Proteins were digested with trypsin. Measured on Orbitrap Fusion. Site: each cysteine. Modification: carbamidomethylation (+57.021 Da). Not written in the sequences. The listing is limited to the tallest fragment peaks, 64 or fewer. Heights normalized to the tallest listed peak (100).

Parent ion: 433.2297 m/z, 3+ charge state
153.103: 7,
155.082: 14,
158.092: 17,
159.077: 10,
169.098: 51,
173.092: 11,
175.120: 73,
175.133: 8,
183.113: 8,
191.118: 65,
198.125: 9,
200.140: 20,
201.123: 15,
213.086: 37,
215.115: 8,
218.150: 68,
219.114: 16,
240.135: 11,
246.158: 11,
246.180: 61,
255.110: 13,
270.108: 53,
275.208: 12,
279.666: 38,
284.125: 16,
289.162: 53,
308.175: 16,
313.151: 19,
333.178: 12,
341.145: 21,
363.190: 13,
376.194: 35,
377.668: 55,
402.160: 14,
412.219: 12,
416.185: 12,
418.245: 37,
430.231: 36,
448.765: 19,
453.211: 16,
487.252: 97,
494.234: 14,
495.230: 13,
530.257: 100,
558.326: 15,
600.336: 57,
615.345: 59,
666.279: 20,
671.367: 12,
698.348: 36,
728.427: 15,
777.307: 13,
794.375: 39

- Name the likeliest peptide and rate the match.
  KNGTEPALGPDAK
Estimated confidence: almost certain

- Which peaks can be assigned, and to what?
  530.257 is b5, 487.252 is y5, 218.150 is y2, 600.336 is y6, 270.108 is internal GPD, 698.348 is b7, 430.231 is y4, 341.145 is internal GPDA, 200.140 is y2-H2O, 284.125 is internal PDA, 201.123 is y2-NH3, 402.160 is internal NGTE, 412.219 is y4-H2O, 333.178 is y3, 671.367 is y7

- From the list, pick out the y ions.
  y2, y3, y4, y5, y6 and y7.

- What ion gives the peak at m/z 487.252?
  At m/z 487.252: y5, corresponding to the last 5 residues (GPDAK), charge 1+.